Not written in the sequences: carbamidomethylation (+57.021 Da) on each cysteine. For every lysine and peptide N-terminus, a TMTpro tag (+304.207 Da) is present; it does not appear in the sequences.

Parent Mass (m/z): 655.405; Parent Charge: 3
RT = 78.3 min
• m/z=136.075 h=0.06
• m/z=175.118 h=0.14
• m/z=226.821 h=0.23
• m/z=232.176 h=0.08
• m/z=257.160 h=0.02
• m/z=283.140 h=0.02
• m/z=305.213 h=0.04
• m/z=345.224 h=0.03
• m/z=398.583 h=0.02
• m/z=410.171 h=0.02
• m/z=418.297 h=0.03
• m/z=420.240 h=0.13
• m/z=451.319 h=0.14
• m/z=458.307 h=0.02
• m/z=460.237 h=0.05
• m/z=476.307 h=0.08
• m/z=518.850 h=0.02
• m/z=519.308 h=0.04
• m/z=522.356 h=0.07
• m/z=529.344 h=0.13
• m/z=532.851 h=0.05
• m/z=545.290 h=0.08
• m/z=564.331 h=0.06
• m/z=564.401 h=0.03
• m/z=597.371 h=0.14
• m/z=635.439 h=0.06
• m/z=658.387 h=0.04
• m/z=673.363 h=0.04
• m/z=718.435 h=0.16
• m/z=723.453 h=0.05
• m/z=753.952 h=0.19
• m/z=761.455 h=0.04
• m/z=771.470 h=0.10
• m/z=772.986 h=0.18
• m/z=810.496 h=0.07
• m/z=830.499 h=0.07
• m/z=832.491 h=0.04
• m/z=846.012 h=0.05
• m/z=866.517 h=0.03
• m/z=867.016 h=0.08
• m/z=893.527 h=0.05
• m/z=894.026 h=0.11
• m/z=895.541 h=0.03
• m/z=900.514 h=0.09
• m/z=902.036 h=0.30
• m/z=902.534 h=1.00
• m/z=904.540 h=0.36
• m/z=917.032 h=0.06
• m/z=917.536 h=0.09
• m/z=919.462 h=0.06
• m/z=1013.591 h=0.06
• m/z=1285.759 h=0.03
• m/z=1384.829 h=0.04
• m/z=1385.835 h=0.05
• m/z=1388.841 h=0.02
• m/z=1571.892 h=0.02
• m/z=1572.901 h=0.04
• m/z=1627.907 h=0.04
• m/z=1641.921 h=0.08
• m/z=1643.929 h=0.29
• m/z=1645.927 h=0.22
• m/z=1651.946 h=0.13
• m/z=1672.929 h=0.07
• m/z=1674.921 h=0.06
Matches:
#1 DVKIEIEAIAVR, likely
#2 DVKLEIEAIAVR, long shot
Observed mass: 1963.193 Da
Peak annotations (best match):
175.12  y_1
345.22  y_3
458.31  y_4
529.34  y_5
658.39  y_6
771.47  y_7
900.51  y_8
1013.59  y_9
723.45  y_10++
772.99  y_11++
420.24  b_1
519.31  b_2
476.31  b_3++
532.85  b_4++
597.37  b_5++
718.44  b_7++
753.95  b_8++
810.50  b_9++
846.01  b_10++
895.54  b_11++
257.16  y_2-NH3
305.21  cleaved tag

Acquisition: The protease here was trypsin. What were the spectra measured on? Orbitrap Fusion Lumos.